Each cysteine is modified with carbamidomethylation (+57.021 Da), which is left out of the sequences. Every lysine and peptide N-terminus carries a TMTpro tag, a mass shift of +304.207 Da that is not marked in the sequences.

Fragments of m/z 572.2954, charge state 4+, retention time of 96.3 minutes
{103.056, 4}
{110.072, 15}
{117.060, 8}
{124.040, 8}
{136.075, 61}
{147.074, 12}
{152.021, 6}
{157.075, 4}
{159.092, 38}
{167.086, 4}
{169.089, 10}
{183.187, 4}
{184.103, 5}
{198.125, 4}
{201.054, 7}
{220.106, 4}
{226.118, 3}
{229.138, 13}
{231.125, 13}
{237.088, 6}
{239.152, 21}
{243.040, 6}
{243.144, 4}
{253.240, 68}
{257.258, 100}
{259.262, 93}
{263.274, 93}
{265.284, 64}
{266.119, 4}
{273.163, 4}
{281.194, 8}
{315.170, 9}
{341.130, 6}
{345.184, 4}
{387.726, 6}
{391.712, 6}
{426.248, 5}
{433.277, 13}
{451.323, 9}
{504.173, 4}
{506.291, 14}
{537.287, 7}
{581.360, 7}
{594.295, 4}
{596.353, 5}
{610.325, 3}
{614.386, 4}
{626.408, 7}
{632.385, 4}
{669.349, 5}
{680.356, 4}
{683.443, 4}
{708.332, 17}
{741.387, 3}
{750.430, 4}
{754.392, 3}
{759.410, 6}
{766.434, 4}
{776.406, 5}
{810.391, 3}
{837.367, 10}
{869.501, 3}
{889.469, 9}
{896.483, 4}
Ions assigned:
  451.323 y1 +K
  614.386 y2 +Y
  869.501 y5 +PAS
  506.291 b2 +NS
  669.349 b3 +Y
  896.483 b6 +VAG
  426.248 y5-H2O++
  136.075 immonium Y
Best match: NSYVAGQYDDPASYK
Match probability: 0.90
PTMs: only the fixed ones | Elemental formula: C90[13C]14H154N20[15N]4O33 | Share of listed intensity explained: 12% | Cleavages seen: 6 of 14 | Stretches of unproven order: N1-S2, V4-G6, Q7-D10, P11-S13

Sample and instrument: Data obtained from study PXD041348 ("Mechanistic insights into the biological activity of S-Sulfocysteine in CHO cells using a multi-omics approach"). organism=Cricetulus griseus. Digested with trypsin. The instrument used was timsTOF Pro.